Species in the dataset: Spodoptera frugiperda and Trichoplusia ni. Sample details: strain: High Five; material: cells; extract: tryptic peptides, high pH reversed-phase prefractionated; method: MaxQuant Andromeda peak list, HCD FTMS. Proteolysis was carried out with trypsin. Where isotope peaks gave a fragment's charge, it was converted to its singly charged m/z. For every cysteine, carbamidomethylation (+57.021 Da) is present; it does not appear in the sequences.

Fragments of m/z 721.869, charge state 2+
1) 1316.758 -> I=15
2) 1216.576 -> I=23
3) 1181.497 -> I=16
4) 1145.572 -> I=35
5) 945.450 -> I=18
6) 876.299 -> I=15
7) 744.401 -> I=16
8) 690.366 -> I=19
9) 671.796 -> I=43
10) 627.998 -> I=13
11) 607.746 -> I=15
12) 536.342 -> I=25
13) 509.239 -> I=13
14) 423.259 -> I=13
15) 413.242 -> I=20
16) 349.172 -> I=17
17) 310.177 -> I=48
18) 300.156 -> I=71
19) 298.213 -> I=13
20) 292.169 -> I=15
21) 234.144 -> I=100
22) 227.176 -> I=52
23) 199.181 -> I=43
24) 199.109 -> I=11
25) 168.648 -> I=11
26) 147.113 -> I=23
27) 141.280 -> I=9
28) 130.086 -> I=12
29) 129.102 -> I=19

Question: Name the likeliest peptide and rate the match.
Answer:
- LLAEAHQM[Oxidation]LADSK - 99%

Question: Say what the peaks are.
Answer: 129.102 [y1-H2O]; 130.086 [y1-NH3]; 147.113 [y1]; 199.181 [a2]; 227.176 [b2]; 234.144 [y2]; 298.213 [b3]; 300.156 [internal-LAD]; 349.172 [y3]; 945.450 [y8]; 1216.576 [y11]

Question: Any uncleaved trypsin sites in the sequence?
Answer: No site was missed.

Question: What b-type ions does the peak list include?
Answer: b2 and b3.

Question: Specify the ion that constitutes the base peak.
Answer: m/z: 234.144 | Ion: y2 | Description: the last 2 residues (SK), charge 1+